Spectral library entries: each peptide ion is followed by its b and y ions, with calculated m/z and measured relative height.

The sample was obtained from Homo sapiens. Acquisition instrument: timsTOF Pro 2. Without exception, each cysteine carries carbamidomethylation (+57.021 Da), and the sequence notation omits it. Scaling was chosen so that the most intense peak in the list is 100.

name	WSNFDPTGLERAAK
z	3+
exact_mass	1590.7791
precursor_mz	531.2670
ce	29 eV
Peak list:
289.187 : 41.3 <y3>
372.722 : 36.7 <y7^2>
388.162 : 65.8 <b3>
445.288 : 39.2 <y4>
471.772 : 97.5 <y9^2>
529.285 : 47.1 <y10^2>
574.331 : 43.8 <y5>
602.820 : 56.2 <y11^2>
650.257 : 42.9 <b5>
659.841 : 23.3 <y12^2>
703.357 : 75.0 <y13^2>
723.344 : 3.8 <b13^2>
744.436 : 100.0 <y7>
845.484 : 44.2 <y8>
942.537 : 69.2 <y9>
1057.564 : 27.5 <y10>
//

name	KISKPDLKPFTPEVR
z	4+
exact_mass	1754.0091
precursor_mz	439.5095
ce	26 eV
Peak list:
403.230 : 77.1 <y3>
423.229 : 76.3 <y7^2>
487.277 : 92.4 <y8^2>
500.283 : 67.2 <y4>
601.330 : 8.4 <y5>
601.332 : 93.1 <y10^2>
628.374 : 62.6 <b11^2>
649.859 : 89.3 <y11^2>
669.393 : 51.9 <b6>
713.906 : 96.2 <y12^2>
845.452 : 37.4 <y7>
973.547 : 100.0 <y8>
//

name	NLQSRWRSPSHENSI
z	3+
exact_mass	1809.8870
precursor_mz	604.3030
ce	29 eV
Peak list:
219.134 : 78.4 <y2>
333.177 : 62.6 <y3>
462.219 : 52.5 <y4>
599.326 : 73.4 <b5>
606.815 : 100.0 <b10^2>
675.345 : 79.8 <b11^2>
739.866 : 71.2 <b12^2>
792.387 : 62.6 <y13^2>
796.887 : 95.7 <b13^2>
840.404 : 69.8 <b14^2>
870.395 : 66.9 <y8>
//

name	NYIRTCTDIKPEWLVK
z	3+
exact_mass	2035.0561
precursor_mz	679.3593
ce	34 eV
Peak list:
278.114 : 36.5 <b2>
359.265 : 63.5 <y3>
386.224 : 41.0 <y6^2>
450.271 : 64.0 <y7^2>
506.813 : 55.5 <y8^2>
545.345 : 28.5 <y4>
547.299 : 52.5 <b4>
674.387 : 34.5 <y5>
681.845 : 13.5 <b11^2>
745.390 : 33.0 <y12^2>
746.367 : 34.5 <b12^2>
771.440 : 100.0 <y6>
808.377 : 30.5 <b6>
839.406 : 55.5 <b13^2>
879.982 : 30.0 <y14^2>
895.948 : 37.5 <b14^2>
899.535 : 43.0 <y7>
945.483 : 68.5 <b15^2>
961.514 : 11.0 <y15^2>
1012.619 : 22.0 <y8>
1024.452 : 28.5 <b8>
1127.646 : 41.0 <y9>
1137.536 : 34.0 <b9>
1265.631 : 40.5 <b10>
//

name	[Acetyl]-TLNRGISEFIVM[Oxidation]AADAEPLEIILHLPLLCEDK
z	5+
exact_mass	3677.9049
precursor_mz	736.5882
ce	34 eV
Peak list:
262.140 : 33.7 <y2>
391.182 : 76.6 <y3>
437.721 : 93.5 <y7^2>
494.263 : 66.3 <y8^2>
551.213 : 52.2 <y4>
562.792 : 71.2 <y9^2>
619.334 : 79.9 <y10^2>
664.297 : 95.7 <y5>
675.876 : 83.7 <y11^2>
710.369 : 59.8 <b12^2>
732.418 : 100.0 <y12^2>
777.381 : 13.0 <y6>
796.939 : 47.8 <y13^2>
853.482 : 60.3 <y14^2>
874.434 : 29.9 <y7>
874.438 : 60.3 <b16^2>
902.008 : 77.2 <y15^2>
987.518 : 59.2 <y8>
1108.549 : 22.3 <b20^2>
1124.577 : 48.4 <y9>
1237.661 : 5.4 <y10>
1592.872 : 25.5 <y13>
//

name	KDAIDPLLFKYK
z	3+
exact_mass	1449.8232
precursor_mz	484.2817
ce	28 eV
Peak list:
244.129 : 28.2 <b2>
310.176 : 85.2 <y2>
349.715 : 23.5 <y5^2>
428.250 : 70.1 <b4>
438.271 : 38.8 <y3>
454.784 : 35.7 <y7^2>
543.277 : 35.2 <b5>
571.334 : 21.5 <b10^2>
585.340 : 55.0 <y4>
640.330 : 36.6 <b6>
661.871 : 19.3 <y11^2>
698.424 : 100.0 <y5>
753.414 : 34.6 <b7>
811.508 : 30.2 <y6>
866.498 : 19.0 <b8>
908.560 : 29.6 <y7>
1013.567 : 2.5 <b9>
1023.587 : 10.1 <y8>
//

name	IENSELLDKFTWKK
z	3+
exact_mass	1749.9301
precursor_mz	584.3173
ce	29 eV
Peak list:
243.134 : 49.2 <b2>
275.208 : 51.1 <y2>
419.253 : 36.1 <y6^2>
444.209 : 7.8 <b4>
461.287 : 11.8 <y3>
521.774 : 30.0 <b9^2>
533.308 : 4.8 <y8^2>
562.335 : 19.3 <y4>
573.251 : 26.7 <b5>
589.850 : 41.2 <y9^2>
645.832 : 31.8 <b11^2>
654.372 : 29.4 <y10^2>
697.888 : 41.7 <y11^2>
709.403 : 29.4 <y5>
754.909 : 100.0 <y12^2>
799.420 : 12.8 <b7>
819.430 : 48.7 <y13^2>
837.498 : 11.2 <y6>
914.447 : 32.3 <b8>
952.525 : 12.8 <y7>
1042.542 : 11.8 <b9>
1065.609 : 17.7 <y8>
1178.693 : 32.1 <y9>
1394.768 : 9.9 <y11>
//

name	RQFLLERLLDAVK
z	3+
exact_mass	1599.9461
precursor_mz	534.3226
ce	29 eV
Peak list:
317.218 : 65.5 <y3>
432.235 : 69.8 <b3>
545.319 : 51.8 <b4>
642.875 : 85.6 <b10^2>
658.900 : 76.3 <y11^2>
678.393 : 100.0 <b11^2>
727.928 : 89.2 <b12^2>
787.446 : 62.6 <b6>
//